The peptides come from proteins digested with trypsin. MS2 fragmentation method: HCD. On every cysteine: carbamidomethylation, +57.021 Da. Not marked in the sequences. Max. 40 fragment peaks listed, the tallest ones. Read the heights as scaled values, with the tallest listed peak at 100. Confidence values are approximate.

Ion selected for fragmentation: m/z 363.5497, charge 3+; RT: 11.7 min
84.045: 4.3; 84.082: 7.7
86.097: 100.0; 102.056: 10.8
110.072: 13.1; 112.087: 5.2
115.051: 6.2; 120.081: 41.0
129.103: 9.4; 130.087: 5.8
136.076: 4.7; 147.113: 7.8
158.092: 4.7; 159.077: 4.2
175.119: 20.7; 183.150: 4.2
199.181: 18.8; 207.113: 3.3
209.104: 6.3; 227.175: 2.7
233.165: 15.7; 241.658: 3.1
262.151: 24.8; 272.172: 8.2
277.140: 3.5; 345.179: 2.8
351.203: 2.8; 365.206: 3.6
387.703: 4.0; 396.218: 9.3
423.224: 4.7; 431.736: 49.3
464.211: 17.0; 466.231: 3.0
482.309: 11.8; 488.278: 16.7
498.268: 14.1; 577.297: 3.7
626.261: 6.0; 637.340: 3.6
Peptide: LIAHRPPER (confident, 99%)
Modifications: none; Monoisotopic mass: 1087.6251 Da; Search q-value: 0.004; Residues whose order the peaks leave open: H4-R5, P6-E8
Peaks accounted for: 175.119 y1, 498.268 y4, 396.218 y6^2+, 431.736 y7^2+, 488.278 y8^2+, 227.175 b2, 158.092 y1-NH3, 637.340 y5-NH3, 387.703 y6-NH3^2+, 423.224 y7-NH3^2+, 199.181 a2, 209.104 int. AH, 365.206 int. AHR, 84.045 Imm-E-H2O, 86.097 Imm-L/I, 102.056 Imm-E, 110.072 Imm-H, 112.087 Imm-R-NH3